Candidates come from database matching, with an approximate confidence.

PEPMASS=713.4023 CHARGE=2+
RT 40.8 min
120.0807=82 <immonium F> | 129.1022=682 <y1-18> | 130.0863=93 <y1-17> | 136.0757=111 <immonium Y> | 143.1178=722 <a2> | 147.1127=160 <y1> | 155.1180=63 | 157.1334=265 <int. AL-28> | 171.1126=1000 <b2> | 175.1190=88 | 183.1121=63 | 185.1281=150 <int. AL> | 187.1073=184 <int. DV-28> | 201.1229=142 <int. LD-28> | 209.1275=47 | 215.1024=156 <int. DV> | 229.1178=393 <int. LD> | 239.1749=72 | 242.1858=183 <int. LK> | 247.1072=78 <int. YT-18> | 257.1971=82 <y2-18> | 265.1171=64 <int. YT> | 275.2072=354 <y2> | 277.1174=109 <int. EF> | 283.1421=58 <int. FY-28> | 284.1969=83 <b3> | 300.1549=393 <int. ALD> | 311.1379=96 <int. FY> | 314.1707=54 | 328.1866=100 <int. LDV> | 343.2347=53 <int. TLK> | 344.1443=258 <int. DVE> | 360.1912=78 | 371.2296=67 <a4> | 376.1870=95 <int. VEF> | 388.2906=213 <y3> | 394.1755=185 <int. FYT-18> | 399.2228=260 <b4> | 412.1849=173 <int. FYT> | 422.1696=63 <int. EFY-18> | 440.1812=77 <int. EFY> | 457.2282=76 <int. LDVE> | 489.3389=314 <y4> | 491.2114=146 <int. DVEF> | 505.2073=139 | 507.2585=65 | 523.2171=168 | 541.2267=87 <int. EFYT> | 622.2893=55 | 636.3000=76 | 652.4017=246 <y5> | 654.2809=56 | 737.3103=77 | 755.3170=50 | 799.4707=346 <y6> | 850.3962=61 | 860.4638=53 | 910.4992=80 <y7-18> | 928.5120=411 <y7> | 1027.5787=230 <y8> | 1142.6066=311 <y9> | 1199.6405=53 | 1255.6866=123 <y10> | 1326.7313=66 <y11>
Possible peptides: {"VALDVEFYTLKK": 0.99}
Mods: none
Calculated monoisotopic mass: 1424.7915 Da
Precursor error: -1.0 ppm
Order taken from the database: none

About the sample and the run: Recorded for this sample: run type: standard. The data were collected using HCD fragmentation. Material: synthetic peptides.